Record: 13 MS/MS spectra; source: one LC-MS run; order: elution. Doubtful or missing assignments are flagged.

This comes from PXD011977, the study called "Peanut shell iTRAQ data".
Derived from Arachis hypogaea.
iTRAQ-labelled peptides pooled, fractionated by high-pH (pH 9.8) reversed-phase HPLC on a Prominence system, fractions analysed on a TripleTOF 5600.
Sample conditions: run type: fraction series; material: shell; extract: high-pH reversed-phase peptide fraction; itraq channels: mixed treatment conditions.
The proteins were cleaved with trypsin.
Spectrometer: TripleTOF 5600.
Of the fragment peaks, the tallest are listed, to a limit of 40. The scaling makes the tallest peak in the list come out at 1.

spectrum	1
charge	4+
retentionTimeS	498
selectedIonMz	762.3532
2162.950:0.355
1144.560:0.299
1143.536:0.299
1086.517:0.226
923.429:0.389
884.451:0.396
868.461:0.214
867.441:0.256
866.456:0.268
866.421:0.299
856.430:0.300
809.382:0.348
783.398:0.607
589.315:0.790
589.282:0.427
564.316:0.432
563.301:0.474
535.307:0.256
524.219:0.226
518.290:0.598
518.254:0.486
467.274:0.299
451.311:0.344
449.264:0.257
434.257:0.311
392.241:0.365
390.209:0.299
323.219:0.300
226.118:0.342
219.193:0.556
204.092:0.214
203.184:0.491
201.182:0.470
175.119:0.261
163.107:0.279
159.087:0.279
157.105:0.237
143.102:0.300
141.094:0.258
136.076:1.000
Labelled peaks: 136.076: Imm-Y | 175.119: y1 | 226.118: PQ internal | 390.209: y3 | 392.241: b1 | 449.264: b2 | 535.307: a3 | 563.301: b3 | 589.282: y19^3+ | 589.315: y6 | 783.398: b5 | 809.382: y8 | 866.421: y9 | 884.451: b6 | 923.429: y10 | 1086.517: y11 | 1143.536: y12 | 2162.950: y23
Interpretation: [+304.2054]-SGNYGTPQGN[+0.9840]GSHGGQVGYGGGYAGAQSR (80%) / [+304.2054]-SGNYGTPQGNGSHGGQVGYGGGYAGAQSR selected as M+1 (10%)

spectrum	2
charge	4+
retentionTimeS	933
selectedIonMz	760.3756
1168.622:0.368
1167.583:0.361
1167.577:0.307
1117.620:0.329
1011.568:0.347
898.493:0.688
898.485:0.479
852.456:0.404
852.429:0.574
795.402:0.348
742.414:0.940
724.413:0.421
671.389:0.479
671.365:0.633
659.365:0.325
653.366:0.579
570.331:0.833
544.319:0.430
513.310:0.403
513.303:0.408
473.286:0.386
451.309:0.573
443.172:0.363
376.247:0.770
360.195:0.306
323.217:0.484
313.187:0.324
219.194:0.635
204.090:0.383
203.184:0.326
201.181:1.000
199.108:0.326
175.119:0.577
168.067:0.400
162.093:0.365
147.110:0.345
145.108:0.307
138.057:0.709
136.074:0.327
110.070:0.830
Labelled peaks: 110.070: Imm-H | 175.119: y1 | 199.108: PT internal | 313.187: ALGA internal | 360.195: y4 | 376.247: b1 | 473.286: y5 | 513.310: b2 | 544.319: y6 | 570.331: b3 | 653.366: b4-H2O | 671.389: b4 | 724.413: b5-H2O | 742.414: b5 | 852.456: y9 | 898.493: b7 | 1167.583: y12
Interpretation: [+304.2054]-AHGTAVGLPTEDDMGNSEVGHNALGAGR selected as M+1 (75%) / [+304.2054]-AHGTAVGLPTEDDMGN[+0.9840]SEVGHNALGAGR (10%)
Deamidation and a 13C precursor both add about 1 Da.

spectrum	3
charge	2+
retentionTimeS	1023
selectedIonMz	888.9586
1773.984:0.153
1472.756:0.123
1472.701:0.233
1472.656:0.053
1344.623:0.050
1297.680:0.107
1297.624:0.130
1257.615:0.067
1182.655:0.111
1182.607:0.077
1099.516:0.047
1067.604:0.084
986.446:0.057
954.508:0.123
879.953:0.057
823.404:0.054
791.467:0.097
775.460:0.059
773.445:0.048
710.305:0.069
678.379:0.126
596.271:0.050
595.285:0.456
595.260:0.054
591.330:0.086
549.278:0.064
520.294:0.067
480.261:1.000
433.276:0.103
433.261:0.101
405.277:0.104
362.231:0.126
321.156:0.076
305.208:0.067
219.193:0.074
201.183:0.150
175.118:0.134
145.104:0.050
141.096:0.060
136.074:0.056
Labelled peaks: 136.074: Imm-Y | 175.118: y1 | 321.156: y2-NH3 | 362.231: b1 | 405.277: a2 | 433.276: b2 | 480.261: y4 | 520.294: b3 | 591.330: b4 | 595.285: y5 | 678.379: b5 | 710.305: y6 | 773.445: b6-H2O | 791.467: b6 | 823.404: y7 | 879.953: precursor-H2O^2+ | 954.508: b7 | 986.446: y8 | 1067.604: b8 | 1257.615: y11 | 1297.680: b10 | 1344.623: y12
Interpretation: [+304.2054]-GASASIYLDN[+0.9840]AAYR (50%) / [+304.2054]-GASASIYIDN[+0.9840]AAYR (50%)
Mass alone cannot separate the I and L versions.

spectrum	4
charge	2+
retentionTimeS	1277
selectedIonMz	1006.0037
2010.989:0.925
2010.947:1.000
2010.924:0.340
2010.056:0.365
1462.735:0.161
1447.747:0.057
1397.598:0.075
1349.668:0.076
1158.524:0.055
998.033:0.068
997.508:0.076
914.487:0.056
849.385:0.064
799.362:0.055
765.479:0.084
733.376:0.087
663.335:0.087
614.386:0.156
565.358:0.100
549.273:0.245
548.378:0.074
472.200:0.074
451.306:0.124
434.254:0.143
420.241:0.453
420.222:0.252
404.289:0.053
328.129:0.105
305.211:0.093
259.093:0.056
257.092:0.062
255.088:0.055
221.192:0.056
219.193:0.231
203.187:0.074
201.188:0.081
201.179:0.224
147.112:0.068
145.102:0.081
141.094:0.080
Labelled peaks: 305.211: intact tag | 434.254: b1 | 549.273: b2 | 614.386: y2 | 663.335: b3 | 914.487: y5 | 997.508: precursor-NH3^2+ | 1462.735: y9
Interpretation: [+304.2054]-EN[+0.9840]NWTFNADYK[+304.2054] (60%)

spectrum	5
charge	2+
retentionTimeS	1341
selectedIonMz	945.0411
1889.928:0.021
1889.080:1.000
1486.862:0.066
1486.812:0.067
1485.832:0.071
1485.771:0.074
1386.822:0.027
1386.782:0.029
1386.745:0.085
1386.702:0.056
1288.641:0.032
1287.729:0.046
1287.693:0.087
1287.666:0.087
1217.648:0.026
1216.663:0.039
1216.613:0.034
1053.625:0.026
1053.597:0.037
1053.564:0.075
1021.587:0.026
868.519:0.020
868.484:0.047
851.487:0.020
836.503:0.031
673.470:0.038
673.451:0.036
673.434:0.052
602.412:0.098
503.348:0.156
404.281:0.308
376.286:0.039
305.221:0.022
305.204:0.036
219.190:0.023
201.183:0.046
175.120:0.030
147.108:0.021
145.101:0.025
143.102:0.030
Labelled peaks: 175.120: y1 | 376.286: a1 | 404.281: b1 | 503.348: b2 | 602.412: b3 | 673.451: b4 | 836.503: b5 | 851.487: y7-NH3 | 868.484: y7 | 1021.587: b8 | 1053.564: y10 | 1216.663: y11 | 1287.693: y12 | 1386.745: y13 | 1485.832: y14 | 1889.080: precursor
Interpretation: [+304.2054]-VVVAYGGAPINQQLR (75%)

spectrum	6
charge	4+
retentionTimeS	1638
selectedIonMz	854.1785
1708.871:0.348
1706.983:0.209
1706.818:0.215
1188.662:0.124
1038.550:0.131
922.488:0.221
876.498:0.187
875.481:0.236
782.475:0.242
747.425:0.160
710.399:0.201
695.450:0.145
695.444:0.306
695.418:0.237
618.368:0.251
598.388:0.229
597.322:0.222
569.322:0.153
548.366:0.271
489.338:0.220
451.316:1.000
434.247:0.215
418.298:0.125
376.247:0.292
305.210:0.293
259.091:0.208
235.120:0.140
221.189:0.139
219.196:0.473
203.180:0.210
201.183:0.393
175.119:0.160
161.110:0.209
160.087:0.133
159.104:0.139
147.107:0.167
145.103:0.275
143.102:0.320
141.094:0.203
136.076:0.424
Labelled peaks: 136.076: Imm-Y | 376.247: b1 | 451.316: y1 | 489.338: b2 | 598.388: y2 | 618.368: b3 | 695.444: y3 | 747.425: b4 | 782.475: y4 | 875.481: b5 | 1038.550: b6
Interpretation: [+304.2054]-ALEEQYGGEEELPHTNPGFNNSPFK[+304.2054] selected as M+1 (65%) / [+304.2054]-ALEEQYGGEEELPHTNPGFNN[+0.9840]SPFK[+304.2054] (10%) / [+304.2054]-ALEEQYGGEEELPHTN[+0.9840]PGFNNSPFK[+304.2054] (5%)
Deamidation and a 13C precursor both add about 1 Da.

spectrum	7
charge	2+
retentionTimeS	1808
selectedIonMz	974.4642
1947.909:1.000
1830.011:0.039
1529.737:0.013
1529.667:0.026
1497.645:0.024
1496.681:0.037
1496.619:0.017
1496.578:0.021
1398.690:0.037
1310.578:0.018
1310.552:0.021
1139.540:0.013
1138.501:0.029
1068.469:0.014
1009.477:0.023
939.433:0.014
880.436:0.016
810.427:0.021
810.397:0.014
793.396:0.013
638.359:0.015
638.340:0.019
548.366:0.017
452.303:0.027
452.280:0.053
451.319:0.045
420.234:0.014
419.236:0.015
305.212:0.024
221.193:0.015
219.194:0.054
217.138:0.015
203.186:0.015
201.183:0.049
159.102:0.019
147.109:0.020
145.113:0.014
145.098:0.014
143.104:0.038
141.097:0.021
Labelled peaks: 305.212: intact tag | 419.236: y4 | 452.280: b1 | 638.340: b3 | 793.396: y7 | 810.397: b5 | 880.436: y8 | 939.433: b6 | 1009.477: y9 | 1068.469: b7 | 1138.501: y10 | 1310.578: y12 | 1496.619: y14 | 1529.667: b11 | 1947.909: precursor
Interpretation: [+304.2054]-FGEGDEESMSRPFGV (90%)

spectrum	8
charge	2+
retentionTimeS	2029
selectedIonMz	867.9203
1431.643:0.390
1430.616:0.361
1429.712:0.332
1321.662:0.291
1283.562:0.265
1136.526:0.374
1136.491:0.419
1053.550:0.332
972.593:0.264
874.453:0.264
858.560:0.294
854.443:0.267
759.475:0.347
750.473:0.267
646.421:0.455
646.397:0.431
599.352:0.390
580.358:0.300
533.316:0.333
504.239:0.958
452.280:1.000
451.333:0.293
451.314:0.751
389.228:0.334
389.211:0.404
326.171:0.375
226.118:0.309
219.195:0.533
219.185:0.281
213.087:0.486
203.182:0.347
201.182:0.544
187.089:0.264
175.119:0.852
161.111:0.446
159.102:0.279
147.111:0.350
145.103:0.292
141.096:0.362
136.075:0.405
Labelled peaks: 175.119: y1 | 389.211: y3 | 452.280: b1 | 504.239: y4 | 599.352: b2 | 1136.491: y10 | 1283.562: y11
Interpretation: [+304.2054]-FFPSEFGN[+0.9840]DVDR (70%)

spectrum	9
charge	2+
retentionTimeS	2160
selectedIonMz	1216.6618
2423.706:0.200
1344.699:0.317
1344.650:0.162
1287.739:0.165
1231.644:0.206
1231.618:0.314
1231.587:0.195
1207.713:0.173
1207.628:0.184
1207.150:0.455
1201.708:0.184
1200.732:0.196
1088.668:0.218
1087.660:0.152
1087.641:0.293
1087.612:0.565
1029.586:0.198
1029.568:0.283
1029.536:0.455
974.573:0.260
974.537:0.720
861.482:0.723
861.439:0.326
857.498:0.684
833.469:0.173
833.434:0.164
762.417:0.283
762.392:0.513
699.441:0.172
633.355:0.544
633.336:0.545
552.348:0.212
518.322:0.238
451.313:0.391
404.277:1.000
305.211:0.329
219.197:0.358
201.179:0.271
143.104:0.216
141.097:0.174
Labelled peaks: 305.211: intact tag | 404.277: b1 | 451.313: y1 | 518.322: b2 | 633.355: b3 | 699.441: y3 | 762.392: b4 | 857.498: y5 | 974.537: b6 | 1029.536: y7 | 1087.641: b7 | 1200.732: b8 | 1207.150: precursor-H2O^2+ | 1207.628: precursor-NH3^2+ | 1231.618: y9 | 1287.739: b9 | 1344.699: y10
Interpretation: [+304.2054]-VNDEVLLLSDGN[+0.9840]GTFTK[+304.2054] selected as M+1 (90%)

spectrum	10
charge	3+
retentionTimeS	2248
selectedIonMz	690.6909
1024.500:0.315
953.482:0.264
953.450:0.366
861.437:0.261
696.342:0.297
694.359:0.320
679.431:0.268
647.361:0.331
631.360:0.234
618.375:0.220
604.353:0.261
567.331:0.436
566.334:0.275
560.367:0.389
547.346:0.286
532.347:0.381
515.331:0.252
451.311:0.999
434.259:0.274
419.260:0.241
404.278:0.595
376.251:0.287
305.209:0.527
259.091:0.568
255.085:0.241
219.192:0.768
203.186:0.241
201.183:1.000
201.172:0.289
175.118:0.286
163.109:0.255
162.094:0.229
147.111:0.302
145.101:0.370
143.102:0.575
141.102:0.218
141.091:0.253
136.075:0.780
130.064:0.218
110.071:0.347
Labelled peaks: no assignments
Interpretation: unidentified

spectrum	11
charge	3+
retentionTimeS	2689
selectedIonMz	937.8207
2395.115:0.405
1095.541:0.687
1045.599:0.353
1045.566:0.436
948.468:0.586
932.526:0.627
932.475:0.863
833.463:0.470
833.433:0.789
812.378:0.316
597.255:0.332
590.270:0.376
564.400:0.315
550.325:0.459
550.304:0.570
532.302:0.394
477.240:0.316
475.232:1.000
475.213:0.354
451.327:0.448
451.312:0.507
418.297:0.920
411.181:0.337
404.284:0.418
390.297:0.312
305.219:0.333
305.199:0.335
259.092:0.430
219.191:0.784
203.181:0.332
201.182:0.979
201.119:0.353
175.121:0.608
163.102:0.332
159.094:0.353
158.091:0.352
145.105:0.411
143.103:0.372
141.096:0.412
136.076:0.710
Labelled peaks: 158.091: y1-NH3 | 175.121: y1 | 532.302: b3-H2O | 550.304: b3 | 833.433: y8 | 948.468: y9 | 1045.599: b8 | 1095.541: y10
Interpretation: [+304.2054]-GTSPVEGIVTLTQQFN[+0.9840]GSTTVNVR selected as M+1 (35%) / [+304.2054]-GTSPVEGIVTLTQQ[+0.9840]FN[+0.9840]GSTTVNVR (30%) / [+304.2054]-GTSPVEGIVTLTQ[+0.9840]QFN[+0.9840]GSTTVNVR (20%)

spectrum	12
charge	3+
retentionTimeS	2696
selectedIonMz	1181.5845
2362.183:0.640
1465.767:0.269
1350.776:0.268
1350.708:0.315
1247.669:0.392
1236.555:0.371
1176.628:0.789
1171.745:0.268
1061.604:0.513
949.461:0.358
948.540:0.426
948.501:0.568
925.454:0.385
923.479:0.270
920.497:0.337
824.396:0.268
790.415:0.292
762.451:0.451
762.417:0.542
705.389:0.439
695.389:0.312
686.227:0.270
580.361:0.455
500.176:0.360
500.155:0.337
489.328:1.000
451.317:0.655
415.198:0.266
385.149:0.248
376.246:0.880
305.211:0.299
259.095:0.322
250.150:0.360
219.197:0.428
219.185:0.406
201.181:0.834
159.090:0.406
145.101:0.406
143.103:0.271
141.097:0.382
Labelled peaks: 159.090: Imm-W | 305.211: intact tag | 376.246: b1 | 415.198: WLD internal | 451.317: y1 | 489.328: b2 | 580.361: y2 | 695.389: y3 | 762.417: b5 | 948.501: b6 | 1061.604: b7 | 1176.628: b8 | 1247.669: b9 | 1350.708: y9
Interpretation: [+304.2054]-AISEGWLDASFVNPNGDN[+0.9840]GEIQVEDEK[+304.2054] (35%) / [+304.2054]-AISEGWLDASFVNPN[+0.9840]GDNGEIQVEDEK[+304.2054] (35%) / [+304.2054]-AISEGWLDASFVN[+0.9840]PNGDNGEIQVEDEK[+304.2054] (10%) / [+304.2054]-AISEGWLDASFVNPNGDNGEIQVEDEK[+304.2054] selected as M+1 (10%)
Deamidation and a 13C precursor both add about 1 Da.

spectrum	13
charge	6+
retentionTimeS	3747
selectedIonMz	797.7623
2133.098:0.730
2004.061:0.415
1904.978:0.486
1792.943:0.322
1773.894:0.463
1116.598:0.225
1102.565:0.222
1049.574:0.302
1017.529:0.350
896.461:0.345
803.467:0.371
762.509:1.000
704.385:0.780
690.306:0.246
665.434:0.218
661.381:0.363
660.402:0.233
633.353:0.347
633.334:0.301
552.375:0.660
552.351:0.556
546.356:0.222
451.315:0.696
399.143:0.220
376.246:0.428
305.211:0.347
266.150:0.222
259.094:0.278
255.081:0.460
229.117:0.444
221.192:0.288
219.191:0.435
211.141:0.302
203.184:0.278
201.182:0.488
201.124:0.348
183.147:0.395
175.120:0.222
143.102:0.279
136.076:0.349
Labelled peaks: 136.076: Imm-Y | 183.147: PL-CO internal | 201.124: VE-CO internal | 211.141: PL internal | 229.117: VE internal | 305.211: intact tag | 376.246: b1 | 451.315: y1 | 552.375: y2 | 633.353: b3 | 704.385: b4 | 762.509: y4 | 803.467: b5 | 896.461: b14^2+ | 1116.598: b18^2+ | 1773.894: b14-H2O | 1904.978: b15 | 2004.061: b16 | 2133.098: b17
Interpretation: [+304.2054]-AQEAVVN[+0.9840]GRPFSETLVEVLYNINEQLQTEDIDVPLTK[+304.2054] (80%)